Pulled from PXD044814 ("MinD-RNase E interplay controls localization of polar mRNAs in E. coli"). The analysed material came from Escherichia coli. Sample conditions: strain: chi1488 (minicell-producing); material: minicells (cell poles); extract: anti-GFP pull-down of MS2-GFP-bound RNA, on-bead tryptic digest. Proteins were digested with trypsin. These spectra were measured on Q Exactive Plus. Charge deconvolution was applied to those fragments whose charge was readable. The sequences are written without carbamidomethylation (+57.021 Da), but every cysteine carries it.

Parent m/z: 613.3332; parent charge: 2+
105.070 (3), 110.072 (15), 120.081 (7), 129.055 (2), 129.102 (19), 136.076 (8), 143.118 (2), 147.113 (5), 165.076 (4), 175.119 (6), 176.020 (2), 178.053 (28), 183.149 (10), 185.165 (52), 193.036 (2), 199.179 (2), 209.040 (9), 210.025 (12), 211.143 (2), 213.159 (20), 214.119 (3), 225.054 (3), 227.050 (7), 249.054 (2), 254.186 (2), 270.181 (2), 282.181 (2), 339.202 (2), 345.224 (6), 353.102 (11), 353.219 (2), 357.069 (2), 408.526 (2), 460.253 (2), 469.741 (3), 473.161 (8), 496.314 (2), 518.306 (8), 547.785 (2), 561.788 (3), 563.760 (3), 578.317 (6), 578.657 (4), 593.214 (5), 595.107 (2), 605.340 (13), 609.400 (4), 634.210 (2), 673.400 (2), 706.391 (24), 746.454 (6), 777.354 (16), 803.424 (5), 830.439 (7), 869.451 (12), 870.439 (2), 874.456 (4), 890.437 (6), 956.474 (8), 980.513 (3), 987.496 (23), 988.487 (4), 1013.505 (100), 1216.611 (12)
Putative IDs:
1) LVGSYTSPFVR: 0.99
Modifications: none
Chemical formula: C57H88N14O16
Error: +1.3 ppm
Backbone bonds with an ion: 7 of 10
Protein: Uncharacterized GST-like protein YibF (yibF, P0ACA1)
Residues: 3-13
Species: Escherichia coli
Peak identities: {"1013.51": "y9", "185.17": "a2", "706.39": "y6", "213.16": "b2", "605.34": "y5", "869.45": "y7", "518.31": "y4", "956.47": "y8", "136.08": "imm(Y)", "120.08": "imm(F)", "175.12": "y1", "469.74": "y8-H2O²⁺", "270.18": "b3", "339.20": "b4-H2O", "547.79": "y10-H2O²⁺"}